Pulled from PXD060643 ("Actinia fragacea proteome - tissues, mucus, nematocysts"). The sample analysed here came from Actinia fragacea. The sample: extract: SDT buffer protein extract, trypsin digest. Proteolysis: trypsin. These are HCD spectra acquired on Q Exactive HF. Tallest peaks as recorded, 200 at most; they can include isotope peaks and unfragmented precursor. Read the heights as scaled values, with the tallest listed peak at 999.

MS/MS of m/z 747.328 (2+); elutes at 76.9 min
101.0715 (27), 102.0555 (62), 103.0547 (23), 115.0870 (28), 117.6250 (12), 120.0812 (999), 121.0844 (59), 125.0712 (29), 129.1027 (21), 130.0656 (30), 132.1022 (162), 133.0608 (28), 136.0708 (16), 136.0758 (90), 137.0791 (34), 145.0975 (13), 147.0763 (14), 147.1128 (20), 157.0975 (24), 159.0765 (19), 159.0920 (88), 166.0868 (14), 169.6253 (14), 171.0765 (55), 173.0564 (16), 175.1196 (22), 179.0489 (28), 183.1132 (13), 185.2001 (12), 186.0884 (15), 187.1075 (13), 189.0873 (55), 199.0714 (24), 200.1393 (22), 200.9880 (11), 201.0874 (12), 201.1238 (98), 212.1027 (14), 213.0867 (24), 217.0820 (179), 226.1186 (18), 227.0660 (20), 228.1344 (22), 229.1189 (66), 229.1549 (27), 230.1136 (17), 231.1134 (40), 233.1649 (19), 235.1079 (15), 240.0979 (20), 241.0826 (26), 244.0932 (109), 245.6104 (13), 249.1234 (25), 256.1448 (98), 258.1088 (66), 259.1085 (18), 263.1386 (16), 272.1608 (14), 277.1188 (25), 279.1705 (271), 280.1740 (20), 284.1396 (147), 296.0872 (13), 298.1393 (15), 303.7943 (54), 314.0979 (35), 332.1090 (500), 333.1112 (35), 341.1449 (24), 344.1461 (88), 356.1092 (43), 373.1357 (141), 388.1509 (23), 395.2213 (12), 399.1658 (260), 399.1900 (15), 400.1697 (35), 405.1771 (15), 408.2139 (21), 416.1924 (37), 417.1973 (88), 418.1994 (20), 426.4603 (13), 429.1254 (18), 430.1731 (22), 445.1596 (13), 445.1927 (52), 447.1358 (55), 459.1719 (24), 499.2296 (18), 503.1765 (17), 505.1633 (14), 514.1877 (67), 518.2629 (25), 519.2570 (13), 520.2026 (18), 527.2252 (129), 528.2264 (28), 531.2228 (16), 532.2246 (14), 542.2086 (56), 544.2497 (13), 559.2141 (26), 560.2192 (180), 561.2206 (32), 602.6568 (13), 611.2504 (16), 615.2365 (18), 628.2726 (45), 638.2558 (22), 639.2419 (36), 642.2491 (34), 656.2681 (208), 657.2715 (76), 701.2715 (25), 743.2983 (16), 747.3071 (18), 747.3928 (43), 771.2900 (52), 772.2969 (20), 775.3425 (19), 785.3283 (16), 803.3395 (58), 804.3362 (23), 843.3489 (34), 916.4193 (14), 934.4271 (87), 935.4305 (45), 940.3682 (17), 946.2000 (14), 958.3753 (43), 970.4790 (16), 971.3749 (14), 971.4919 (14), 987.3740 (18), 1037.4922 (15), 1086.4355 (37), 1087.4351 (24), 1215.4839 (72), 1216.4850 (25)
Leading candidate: TDDIDPWDQEFL
Probability: 99%
Close rivals: n/a
Mods: none | Cleavages seen: 9 of 11 | Precursor neutral mass: 1492.641 Da | Order not shown by the fragments: T1-D2, P6-W7
What each peak is: 101.0715 is immonium Q; 102.0555 is immonium E; 120.0812 is immonium F; 121.0844 is immonium F isotope; 132.1022 is y1; 159.0920 is immonium W; 189.0873 is a2; 199.0714 is b2-H2O; 201.1238 is DI-CO internal; 213.0867 is DP internal; 217.0820 is b2; 229.1189 is DI internal; 230.1136 is QE-CO internal; 240.0979 is QE-H2O internal; 244.0932 is DQ internal; 249.1234 is EF-CO internal; 256.1448 is PW-CO internal; 258.1088 is QE internal; 259.1085 is EF-H2O internal; 277.1188 is EF internal; 279.1705 is y2; 280.1740 is y2 isotope; 284.1396 is PW internal; 314.0979 is b3-H2O; 332.1090 is b3; 333.1112 is b3 isotope; 344.1461 is DDI internal; 373.1357 is DQE internal; 399.1658 is DPW internal; 400.1697 is DPW internal isotope; 405.1771 is QEF internal; 408.2139 is y3; 417.1973 is a4; 418.1994 is a4 isotope; 430.1731 is WDQ internal; 445.1927 is b4; 459.1719 is DDID internal; 518.2629 is y4-H2O; 520.2026 is DQEF internal; 527.2252 is PWDQ internal; 528.2264 is PWDQ internal isotope; 532.2246 is a5; 542.2086 is b5-H2O; 559.2141 is WDQE internal; 560.2192 is b5; 561.2206 is b5 isotope; 656.2681 is PWDQE internal; 657.2715 is PWDQE internal isotope; 803.3395 is PWDQEF internal; 804.3362 is PWDQEF internal isotope; 843.3489 is b7; 916.4193 is y7-H2O; 934.4271 is y7; 935.4305 is y7 isotope; 940.3682 is b8-H2O; 958.3753 is b8; 1086.4355 is b9; 1087.4351 is b9 isotope; 1215.4839 is b10; 1216.4850 is b10 isotope